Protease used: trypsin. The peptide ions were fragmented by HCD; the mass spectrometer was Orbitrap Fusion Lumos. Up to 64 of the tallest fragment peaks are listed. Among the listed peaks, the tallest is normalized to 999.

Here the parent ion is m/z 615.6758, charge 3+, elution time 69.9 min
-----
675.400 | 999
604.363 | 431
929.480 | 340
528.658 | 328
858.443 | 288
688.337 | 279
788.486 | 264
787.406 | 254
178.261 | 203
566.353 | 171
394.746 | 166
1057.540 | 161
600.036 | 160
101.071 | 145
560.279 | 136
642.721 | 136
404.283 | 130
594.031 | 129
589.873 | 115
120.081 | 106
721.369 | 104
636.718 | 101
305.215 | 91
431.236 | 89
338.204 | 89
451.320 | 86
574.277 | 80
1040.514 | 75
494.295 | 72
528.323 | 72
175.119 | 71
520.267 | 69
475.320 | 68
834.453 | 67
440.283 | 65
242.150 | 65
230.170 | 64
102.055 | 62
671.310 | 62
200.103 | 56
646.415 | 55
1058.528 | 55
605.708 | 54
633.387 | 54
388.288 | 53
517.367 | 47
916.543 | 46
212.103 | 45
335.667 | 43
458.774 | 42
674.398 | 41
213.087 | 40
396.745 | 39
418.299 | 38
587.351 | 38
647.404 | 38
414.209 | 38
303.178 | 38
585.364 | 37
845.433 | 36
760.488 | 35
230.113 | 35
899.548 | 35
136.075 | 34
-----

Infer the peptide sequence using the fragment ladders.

With a charge of 3+, the precursor at m/z 615.6758 amounts to 1844.006 Da as a neutral molecule.

y ladder from the C-terminus, baseline water + proton = 19.018:
y1 175.119: +156.101 = R
y2 303.178: +128.059 = Q
y3 431.236: +128.058 = Q
y4 560.279: +129.043 = E
y5 688.337: +128.058 = Q
y6 787.406: +99.069 = V
y7 858.443: +71.037 = A
y8 929.480: +71.037 = A
y9 1057.540: +128.060 = Q
Remaining mass between the last y ion and MH+: 787.47 = a gap, not read here

Stepping through the b ions from the N-terminus, beginning from a proton (1.007):
b1 404.283: +403.276 = V with the terminal +304.21
b2 475.320: +71.037 = A
b3 604.363: +129.043 = E
b4 675.400: +71.037 = A
b5 788.486: +113.086 = L/I
b6 916.543: +128.057 = Q

Peptide matched to the spectrum: [TMTpro]-VAEAIQAAVQEQQR, computed mass 1844.008 Da. The masses do not tell L from I, so that choice is not read from the ladders.

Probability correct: 0.99
Peak identities:
675.400 b4
604.363 b3
929.480 y8
858.443 y7
688.337 y5
788.486 b5
787.406 y6
1057.540 y9
101.071 Imm-Q
560.279 y4
404.283 b1
721.369 y13^2
305.215 intact tag
431.236 y3
1040.514 y9-NH3
175.119 y1
520.267 y9-H2O^2
475.320 b2
242.150 IQ internal
102.055 Imm-E
671.310 y5-NH3
200.103 QA internal
916.543 b6
335.667 y5-H2O^2
647.404 a4
414.209 y3-NH3
303.178 y2
760.488 a5